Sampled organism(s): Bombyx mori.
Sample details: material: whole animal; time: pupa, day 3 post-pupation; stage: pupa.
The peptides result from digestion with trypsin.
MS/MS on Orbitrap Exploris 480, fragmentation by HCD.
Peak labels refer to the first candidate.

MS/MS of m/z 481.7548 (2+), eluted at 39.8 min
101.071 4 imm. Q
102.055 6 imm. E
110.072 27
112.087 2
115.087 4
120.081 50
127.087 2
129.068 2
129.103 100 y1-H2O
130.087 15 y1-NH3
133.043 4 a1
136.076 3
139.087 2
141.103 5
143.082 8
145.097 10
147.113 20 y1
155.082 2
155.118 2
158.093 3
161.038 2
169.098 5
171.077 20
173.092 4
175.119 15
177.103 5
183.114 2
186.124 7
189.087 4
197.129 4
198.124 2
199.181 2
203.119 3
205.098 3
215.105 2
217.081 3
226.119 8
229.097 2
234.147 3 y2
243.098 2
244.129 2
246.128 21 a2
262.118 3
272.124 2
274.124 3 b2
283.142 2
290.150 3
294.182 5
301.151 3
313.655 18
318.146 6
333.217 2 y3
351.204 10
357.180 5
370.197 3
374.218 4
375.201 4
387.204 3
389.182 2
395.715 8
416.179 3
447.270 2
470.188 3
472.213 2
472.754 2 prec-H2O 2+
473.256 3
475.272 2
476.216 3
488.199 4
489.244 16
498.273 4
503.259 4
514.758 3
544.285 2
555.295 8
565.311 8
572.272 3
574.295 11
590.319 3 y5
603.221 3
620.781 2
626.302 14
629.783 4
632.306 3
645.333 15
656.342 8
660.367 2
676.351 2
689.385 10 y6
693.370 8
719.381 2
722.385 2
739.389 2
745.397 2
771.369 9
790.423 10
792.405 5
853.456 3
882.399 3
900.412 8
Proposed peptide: C[Carbamidomethyl]IVEQVSK
Reliability: favoured, 80%
Alternative assignments: TAPQYNLR (outside chance, 5%)
Different peptides fit this precursor.
Neutral mass: 961.495 Da